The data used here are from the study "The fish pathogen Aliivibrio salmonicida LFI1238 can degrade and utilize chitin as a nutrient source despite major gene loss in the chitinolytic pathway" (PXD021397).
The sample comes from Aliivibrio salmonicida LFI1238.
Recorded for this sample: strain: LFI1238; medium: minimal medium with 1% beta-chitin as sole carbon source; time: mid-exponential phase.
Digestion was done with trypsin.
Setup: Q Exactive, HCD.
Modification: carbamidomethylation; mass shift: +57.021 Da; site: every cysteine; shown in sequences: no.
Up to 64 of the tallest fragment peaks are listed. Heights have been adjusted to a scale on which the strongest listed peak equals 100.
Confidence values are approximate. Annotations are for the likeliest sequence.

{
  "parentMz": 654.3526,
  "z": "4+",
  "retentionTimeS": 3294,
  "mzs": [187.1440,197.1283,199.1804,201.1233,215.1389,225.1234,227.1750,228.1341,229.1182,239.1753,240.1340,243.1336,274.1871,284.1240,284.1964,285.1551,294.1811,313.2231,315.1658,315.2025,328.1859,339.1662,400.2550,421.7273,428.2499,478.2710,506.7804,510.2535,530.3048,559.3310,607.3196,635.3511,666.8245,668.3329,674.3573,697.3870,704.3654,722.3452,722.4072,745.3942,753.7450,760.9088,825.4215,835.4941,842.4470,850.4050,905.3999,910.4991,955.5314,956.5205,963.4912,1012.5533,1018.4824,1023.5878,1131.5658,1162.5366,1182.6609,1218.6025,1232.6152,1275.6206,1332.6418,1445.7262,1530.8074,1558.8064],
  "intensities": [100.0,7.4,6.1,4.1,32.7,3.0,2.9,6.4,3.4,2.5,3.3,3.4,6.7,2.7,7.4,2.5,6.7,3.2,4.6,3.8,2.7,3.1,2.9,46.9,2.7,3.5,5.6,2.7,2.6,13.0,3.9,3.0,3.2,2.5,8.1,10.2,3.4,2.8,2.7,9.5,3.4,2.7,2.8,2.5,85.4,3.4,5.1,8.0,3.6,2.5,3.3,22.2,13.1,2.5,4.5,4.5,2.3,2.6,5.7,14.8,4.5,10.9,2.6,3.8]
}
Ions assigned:
- y4, 559.3310
- y5, 674.3573
- y6, 745.3942
- y7, 842.4470
- y7++, 421.7273
- y8, 955.5314
- y8++, 478.2710
- y9, 1012.5533
- y9++, 506.7804
- y11, 1182.6609
- y12++, 635.3511
- b2, 215.1389
- b10, 1232.6152
- y7-NH3, 825.4215
- b2-H2O, 197.1283
- a2, 187.1440
- int II-CO, 199.1804
- int LS, 201.1233
- int EL-H2O, 225.1234
- int II, 227.1750
- int GIG, 228.1341
- int ID, 229.1182
- int EL, 243.1336
- int PAD, 284.1240
- int IGL, 284.1964
- int SGIG, 315.1658
- int PADQQK, 668.3329
Best candidate: TIIDELRDFELSGIGLPADQQKR - almost certain, 99%
Chemical formula: C114H188N32O38; Calculated mass: 2613.3762 Da; Mass error: +1.9 ppm; Backbone bonds with an ion: 10 of 22; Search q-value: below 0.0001; Protein match: oligopeptidase A (prlC, B6EP81); Protein positions: 129-151; Measured neutral mass: 2613.381 Da
Apparently also in the isolation window: HGVLAEFGVEMIGATADAIDKAEDR (4+), giving b6 607.3196, y12 1275.6206, y13 1332.6418, y14 1445.7262